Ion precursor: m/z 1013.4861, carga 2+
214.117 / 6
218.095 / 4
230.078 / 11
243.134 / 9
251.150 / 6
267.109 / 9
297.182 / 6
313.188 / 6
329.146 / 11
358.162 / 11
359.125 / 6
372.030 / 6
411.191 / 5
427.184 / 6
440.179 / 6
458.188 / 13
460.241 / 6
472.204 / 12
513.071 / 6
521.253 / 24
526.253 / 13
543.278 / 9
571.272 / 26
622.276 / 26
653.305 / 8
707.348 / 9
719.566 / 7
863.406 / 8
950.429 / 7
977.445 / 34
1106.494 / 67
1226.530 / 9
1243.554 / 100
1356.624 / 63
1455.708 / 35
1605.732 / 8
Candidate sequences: {"IEDNVVIHENNVENMTR": 0.99}
Precursor error: -0.4 ppm
Matched intensity: 84%
Backbone bonds with an ion: 10 of 16
Marked peaks:
214.117 / 6 <int(NV)>
218.095 / 4 <n/a>
230.078 / 11 <int(DN)>
243.134 / 9 <b2+>
251.150 / 6 <int(IH)>
267.109 / 9 <int(HE)>
297.182 / 6 <n/a>
313.188 / 6 <int(NVV)>
329.146 / 11 <int(DNV)>
358.162 / 11 <b3+>
359.125 / 6 <n/a>
372.030 / 6 <n/a>
411.191 / 5 <n/a>
427.184 / 6 <n/a>
440.179 / 6 <n/a>
458.188 / 13 <int(EDNV)>
460.241 / 6 <n/a>
472.204 / 12 <b4+>
513.071 / 6 <n/a>
521.253 / 24 <y4+>
526.253 / 13 <n/a>
543.278 / 9 <a5+>
571.272 / 26 <b5+>
622.276 / 26 <y10++>
653.305 / 8 <b6-NH3+>
707.348 / 9 <n/a>
719.566 / 7 <n/a>
863.406 / 8 <y7+>
950.429 / 7 <n/a>
977.445 / 34 <y8+>
1106.494 / 67 <y9+>
1226.530 / 9 <y10-NH3+>
1243.554 / 100 <y10+>
1356.624 / 63 <y11+>
1455.708 / 35 <y12+>
1605.732 / 8 <n/a>

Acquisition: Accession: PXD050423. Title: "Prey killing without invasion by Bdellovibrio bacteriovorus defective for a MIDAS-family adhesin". Sample details: organism: Escherichia coli prey with Bdellovibrio bacteriovorus predator; strain: B. bacteriovorus HD100 Δbd0875 on E. coli S17-1; material: empty bdelloplasts enriched by Percoll gradient; genotype: predator deletion of bd0875 (MIDAS adhesin). Cleaved with trypsin. The mass spectrometer used was Q Exactive, with HCD as the fragmentation method.